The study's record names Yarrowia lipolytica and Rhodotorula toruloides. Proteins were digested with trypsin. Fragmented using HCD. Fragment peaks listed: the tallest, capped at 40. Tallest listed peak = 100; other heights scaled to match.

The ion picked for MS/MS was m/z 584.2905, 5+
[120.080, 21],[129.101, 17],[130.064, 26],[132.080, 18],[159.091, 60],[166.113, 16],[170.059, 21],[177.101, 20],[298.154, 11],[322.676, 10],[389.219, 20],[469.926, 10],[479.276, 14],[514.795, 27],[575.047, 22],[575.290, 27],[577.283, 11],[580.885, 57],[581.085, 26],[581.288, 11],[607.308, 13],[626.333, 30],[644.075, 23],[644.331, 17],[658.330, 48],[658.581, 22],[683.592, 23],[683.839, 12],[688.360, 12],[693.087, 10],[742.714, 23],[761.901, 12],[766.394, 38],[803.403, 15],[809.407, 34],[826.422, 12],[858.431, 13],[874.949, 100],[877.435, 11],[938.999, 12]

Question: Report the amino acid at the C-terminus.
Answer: Arginine, i.e. R.

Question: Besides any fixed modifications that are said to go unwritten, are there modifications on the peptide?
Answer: The answer is no.

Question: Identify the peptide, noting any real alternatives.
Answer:
  WTGFEAYWKPEDLEHALTVPTDRR [almost certain, 99%]

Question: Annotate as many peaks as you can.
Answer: {"874.949": "y15++", "159.091": "imm. W", "580.885": "precursor-NH3^5", "766.394": "y19+++", "809.407": "y20+++", "626.333": "y16+++", "514.795": "y9++", "581.085": "precursor-NH3^5 isotope", "742.714": "y18+++", "120.080": "imm. F", "389.219": "y10+++", "166.113": "y2++", "479.276": "y8++", "858.431": "y21+++", "938.999": "y16++", "826.422": "y14++", "761.901": "y13++", "688.360": "y17+++", "877.435": "y22+++", "581.288": "precursor-NH3^5 2nd isotope", "469.926": "y12+++", "322.676": "y5++"}